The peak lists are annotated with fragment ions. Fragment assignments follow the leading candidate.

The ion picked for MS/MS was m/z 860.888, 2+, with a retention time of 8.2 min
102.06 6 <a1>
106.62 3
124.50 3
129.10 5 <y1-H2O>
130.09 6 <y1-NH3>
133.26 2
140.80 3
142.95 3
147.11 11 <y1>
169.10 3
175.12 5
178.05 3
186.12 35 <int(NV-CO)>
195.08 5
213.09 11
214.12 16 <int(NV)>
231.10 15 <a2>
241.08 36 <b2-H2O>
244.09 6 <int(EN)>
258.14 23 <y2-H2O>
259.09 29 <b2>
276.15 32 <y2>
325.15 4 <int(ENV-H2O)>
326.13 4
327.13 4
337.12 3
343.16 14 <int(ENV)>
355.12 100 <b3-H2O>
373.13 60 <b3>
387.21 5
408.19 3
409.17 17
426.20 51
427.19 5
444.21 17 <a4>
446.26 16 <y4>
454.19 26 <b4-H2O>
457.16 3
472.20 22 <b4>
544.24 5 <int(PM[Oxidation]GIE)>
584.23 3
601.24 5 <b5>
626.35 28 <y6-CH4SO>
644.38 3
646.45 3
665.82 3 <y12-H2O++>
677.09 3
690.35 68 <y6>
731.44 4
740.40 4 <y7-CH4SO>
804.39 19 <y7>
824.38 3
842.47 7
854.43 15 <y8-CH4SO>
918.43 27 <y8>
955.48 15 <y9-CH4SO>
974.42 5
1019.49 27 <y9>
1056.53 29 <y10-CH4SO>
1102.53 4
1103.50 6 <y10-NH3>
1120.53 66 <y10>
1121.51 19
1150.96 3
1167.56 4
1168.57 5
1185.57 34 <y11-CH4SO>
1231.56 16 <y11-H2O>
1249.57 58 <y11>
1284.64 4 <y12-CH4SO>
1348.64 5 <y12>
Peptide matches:
  EENVETTNNPM[Oxidation]GIEK, very strong
Molecular formula: C69H113N19O30S; Theoretical neutral mass: 1719.7621 Da; Backbone bonds with an ion: 11 of 14; Protein match: NAP family protein (DDB_G0278269, Q54YF1); Protein's organism: Dictyostelium discoideum; Neutral mass: 1719.761 Da

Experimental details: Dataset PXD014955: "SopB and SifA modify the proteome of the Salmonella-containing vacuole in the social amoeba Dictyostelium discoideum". Organisms in this study: Dictyostelium discoideum and Salmonella enterica subsp. enterica serovar Typhimurium str. 14028S. Sample details: fraction: gel slice 7. enzyme=trypsin. The spectra come from Q Exactive, and fragmentation was by HCD.